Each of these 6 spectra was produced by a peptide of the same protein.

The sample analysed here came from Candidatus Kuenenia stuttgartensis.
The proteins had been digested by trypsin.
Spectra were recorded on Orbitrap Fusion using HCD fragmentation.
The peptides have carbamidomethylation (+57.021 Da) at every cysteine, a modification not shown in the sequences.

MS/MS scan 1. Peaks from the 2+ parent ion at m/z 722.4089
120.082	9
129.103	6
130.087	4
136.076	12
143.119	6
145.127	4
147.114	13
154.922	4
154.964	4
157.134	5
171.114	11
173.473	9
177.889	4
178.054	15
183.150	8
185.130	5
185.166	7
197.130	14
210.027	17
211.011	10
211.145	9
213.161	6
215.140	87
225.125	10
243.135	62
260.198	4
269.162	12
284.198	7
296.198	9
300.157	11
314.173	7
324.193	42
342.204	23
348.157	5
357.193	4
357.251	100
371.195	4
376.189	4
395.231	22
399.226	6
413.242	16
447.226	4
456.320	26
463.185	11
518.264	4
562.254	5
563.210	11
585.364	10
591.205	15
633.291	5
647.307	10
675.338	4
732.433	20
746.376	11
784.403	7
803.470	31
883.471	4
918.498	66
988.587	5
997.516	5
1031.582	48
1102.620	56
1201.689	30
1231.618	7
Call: EIVALDAFEVPIK [0.99]
Marked peaks: Imm-F (120.082) | y_1-H2O (129.103) | y_1-NH3 (130.087) | int. VA-CO (143.119) | y_1 (147.114) | int. AL-CO (157.134) | int. VA (171.114) | int. PI-CO (183.150) | int. AL (185.130) | int. IV-CO (185.166) | int. VP (197.130) | int. PI (211.145) | int. IV (213.161) | a_2 (215.140) | b_2-H2O (225.125) | b_2 (243.135) | y_2 (260.198) | int. IVA (284.198) | int. ALD (300.157) | b_3-H2O (324.193) | b_3 (342.204) | int. AFE (348.157) | y_3 (357.251) | int. ALDA (371.195) | int. FEV (376.189) | b_4-H2O (395.231) | int. VALD (399.226) | b_4 (413.242) | int. LDAF (447.226) | y_4 (456.320) | int. DAFE (463.185) | y_5 (585.364) | y_6 (732.433) | y_7 (803.470) | y_8 (918.498) | y_9 (1031.582) | y_10 (1102.620) | y_11 (1201.689)

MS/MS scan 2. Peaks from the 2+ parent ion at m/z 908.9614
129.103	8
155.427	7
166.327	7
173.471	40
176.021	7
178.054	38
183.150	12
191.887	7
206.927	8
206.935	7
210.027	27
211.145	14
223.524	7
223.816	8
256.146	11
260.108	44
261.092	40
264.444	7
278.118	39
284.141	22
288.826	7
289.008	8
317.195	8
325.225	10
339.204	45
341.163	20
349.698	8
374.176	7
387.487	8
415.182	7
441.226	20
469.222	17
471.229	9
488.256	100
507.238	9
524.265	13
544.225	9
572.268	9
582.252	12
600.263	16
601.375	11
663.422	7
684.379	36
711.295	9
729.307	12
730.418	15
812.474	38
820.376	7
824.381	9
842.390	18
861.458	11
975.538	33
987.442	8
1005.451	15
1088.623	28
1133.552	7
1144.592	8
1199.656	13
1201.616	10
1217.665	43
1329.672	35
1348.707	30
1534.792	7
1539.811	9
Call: GAGPWMELYKPVPLQM [0.99]
Marked peaks: int. PL-CO (183.150) | int. PL (211.145) | int. PW-CO (256.146) | y_2-H2O (260.108) | y_2-NH3 (261.092) | y_2 (278.118) | int. PW (284.141) | int. KPV (325.225) | int. PLQ (339.204) | int. GPW (341.163) | y_3-NH3 (374.176) | int. PWM (415.182) | a_5 (441.226) | b_5 (469.222) | y_4-NH3 (471.229) | y_4 (488.256) | int. PWME (544.225) | a_6 (572.268) | b_6-H2O (582.252) | b_6 (600.263) | y_6 (684.379) | b_7-H2O (711.295) | b_7 (729.307) | y_7 (812.474) | int. PWMELY (820.376) | b_8-H2O (824.381) | b_8 (842.390) | y_8 (975.538) | b_9-H2O (987.442) | b_9 (1005.451) | y_9 (1088.623) | b_10 (1133.552) | y_10-H2O (1199.656) | y_10 (1217.665) | b_12 (1329.672) | y_11 (1348.707) | y_12 (1534.792) | b_14 (1539.811)

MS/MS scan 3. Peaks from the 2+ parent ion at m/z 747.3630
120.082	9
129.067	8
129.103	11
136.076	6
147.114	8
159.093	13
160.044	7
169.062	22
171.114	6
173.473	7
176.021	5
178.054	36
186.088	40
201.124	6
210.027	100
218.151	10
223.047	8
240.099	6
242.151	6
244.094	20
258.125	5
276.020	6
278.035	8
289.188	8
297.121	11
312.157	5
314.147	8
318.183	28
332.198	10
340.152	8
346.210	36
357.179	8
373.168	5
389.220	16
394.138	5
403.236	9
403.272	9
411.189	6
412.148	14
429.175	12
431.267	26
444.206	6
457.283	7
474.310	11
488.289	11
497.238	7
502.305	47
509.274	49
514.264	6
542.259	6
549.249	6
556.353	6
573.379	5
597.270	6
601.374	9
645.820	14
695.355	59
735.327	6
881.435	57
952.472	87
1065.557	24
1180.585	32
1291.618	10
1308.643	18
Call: GQQDIAWWYGAAK [0.99]
Marked peaks: int. GA (129.067) | y_1-H2O (129.103) | Imm-Y (136.076) | y_1 (147.114) | Imm-W (159.093) | b_2-NH3 (169.062) | b_2 (186.088) | y_2-NH3 (201.124) | y_2 (218.151) | int. QD (244.094) | int. AW (258.125) | y_3 (289.188) | b_3-NH3 (297.121) | b_3 (314.147) | y_4 (346.210) | int. QDI (357.179) | int. WW (373.168) | b_4-NH3 (412.148) | b_4 (429.175) | int. AWW (444.206) | y_5 (509.274) | a_5 (514.264) | b_5 (542.259) | y_11-H2O++ (645.820) | y_6 (695.355) | y_7 (881.435) | y_8 (952.472) | y_9 (1065.557) | y_10 (1180.585) | y_11-NH3 (1291.618) | y_11 (1308.643)

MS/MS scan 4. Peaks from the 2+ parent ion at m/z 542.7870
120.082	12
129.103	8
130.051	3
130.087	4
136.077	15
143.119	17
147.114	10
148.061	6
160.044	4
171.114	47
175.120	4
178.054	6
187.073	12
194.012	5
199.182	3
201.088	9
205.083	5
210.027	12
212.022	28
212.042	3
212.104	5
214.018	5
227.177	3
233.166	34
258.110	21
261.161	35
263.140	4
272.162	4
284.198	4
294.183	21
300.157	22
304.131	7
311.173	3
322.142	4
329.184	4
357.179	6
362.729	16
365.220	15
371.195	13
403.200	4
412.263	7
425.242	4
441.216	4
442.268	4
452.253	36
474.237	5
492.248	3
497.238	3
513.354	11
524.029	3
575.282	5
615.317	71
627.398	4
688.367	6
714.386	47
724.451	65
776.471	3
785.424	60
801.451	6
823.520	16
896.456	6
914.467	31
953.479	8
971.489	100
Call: LGEAVYSAFK [0.99]
Marked peaks: Imm-F (120.082) | y_1-H2O (129.103) | y_1-NH3 (130.087) | Imm-Y (136.077) | a_2 (143.119) | y_1 (147.114) | b_2 (171.114) | int. GE (187.073) | int. EA (201.088) | int. GEA (258.110) | int. VY (263.140) | a_3 (272.162) | y_2 (294.183) | b_3 (300.157) | int. YSA-H2O (304.131) | int. YSA (322.142) | int. GEAV (357.179) | y_3 (365.220) | b_4 (371.195) | y_4 (452.253) | y_5 (615.317) | y_6 (714.386) | y_7 (785.424) | y_8-H2O (896.456) | y_8 (914.467) | y_9-H2O (953.479) | y_9 (971.489)

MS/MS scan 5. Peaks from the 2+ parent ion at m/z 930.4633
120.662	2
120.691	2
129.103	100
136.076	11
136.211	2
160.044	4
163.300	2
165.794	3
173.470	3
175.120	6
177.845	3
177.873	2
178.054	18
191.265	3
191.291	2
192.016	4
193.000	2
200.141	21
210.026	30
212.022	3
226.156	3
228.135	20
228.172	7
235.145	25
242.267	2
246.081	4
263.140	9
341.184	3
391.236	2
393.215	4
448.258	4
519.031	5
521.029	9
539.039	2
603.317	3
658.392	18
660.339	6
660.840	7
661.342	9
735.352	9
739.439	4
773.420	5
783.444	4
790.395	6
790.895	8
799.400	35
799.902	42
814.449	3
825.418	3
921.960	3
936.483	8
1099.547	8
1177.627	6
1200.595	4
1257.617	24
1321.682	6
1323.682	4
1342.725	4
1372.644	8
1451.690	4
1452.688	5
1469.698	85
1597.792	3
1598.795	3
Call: YVKPDGTYYDQLLER [0.99]
Marked peaks: Imm-Y (136.076) | y_1 (175.120) | int. KP (226.156) | int. VK (228.172) | a_2 (235.145) | b_2 (263.140) | int. KPD (341.184) | b_3 (391.236) | b_5 (603.317) | y_5 (658.392) | b_6 (660.339) | y_12++ (735.352) | y_6 (773.420) | y_13-H2O++ (790.395) | y_13-H2O++ isotope (790.895) | y_13++ (799.400) | y_13++ isotope (799.902) | prec-NH3++ (921.960) | y_7 (936.483) | y_8 (1099.547) | y_9 (1200.595) | y_10 (1257.617) | y_11 (1372.644) | y_12-H2O (1451.690) | y_12-H2O isotope (1452.688) | y_12 (1469.698) | y_13 (1597.792) | y_13 isotope (1598.795)

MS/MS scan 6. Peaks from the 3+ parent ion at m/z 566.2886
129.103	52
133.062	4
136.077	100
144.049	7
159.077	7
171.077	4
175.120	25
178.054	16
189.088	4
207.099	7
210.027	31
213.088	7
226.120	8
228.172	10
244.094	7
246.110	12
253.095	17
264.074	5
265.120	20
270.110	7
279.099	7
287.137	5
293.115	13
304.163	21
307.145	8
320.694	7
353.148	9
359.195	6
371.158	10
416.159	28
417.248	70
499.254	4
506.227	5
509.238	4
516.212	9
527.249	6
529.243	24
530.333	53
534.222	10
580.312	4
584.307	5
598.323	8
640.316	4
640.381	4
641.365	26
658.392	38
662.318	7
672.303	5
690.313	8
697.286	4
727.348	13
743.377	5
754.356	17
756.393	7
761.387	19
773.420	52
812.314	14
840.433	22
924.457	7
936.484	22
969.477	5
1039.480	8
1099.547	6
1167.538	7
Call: VKPDGTYYDQLLER [0.98]
Marked peaks: Imm-Y (136.077) | int. GT (159.077) | y_1 (175.120) | int. PD (213.088) | b_2 (228.172) | int. DQ (244.094) | int. TY (265.120) | int. PDG (270.110) | int. YD (279.099) | y_2-NH3 (287.137) | y_2 (304.163) | y_5-H2O++ (320.694) | int. PDGT (371.158) | y_3 (417.248) | y_4 (530.333) | int. PDGTY (534.222) | b_6-H2O (580.312) | b_6 (598.323) | y_5-H2O (640.381) | y_5-NH3 (641.365) | y_5 (658.392) | int. PDGTYY (697.286) | b_7-H2O (743.377) | y_6-NH3 (756.393) | b_7 (761.387) | y_6 (773.420) | b_8 (924.457) | y_7 (936.484) | b_9 (1039.480) | y_8 (1099.547) | b_10 (1167.538)

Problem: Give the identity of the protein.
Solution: Putative hydroxylamine oxidoreductase hao (hao, Q1Q5N7, Kuenenia stuttgartiensis).

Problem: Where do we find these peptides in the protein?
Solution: GAGPWMELYKPVPLQM (68-83), YVKPDGTYYDQLLER (91-105), VKPDGTYYDQLLER (92-105), EIVALDAFEVPIK (417-429), LGEAVYSAFK (449-458), GQQDIAWWYGAAK (509-521).

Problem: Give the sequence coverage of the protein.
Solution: The protein has 584 residues and they cover 67 of them (11%).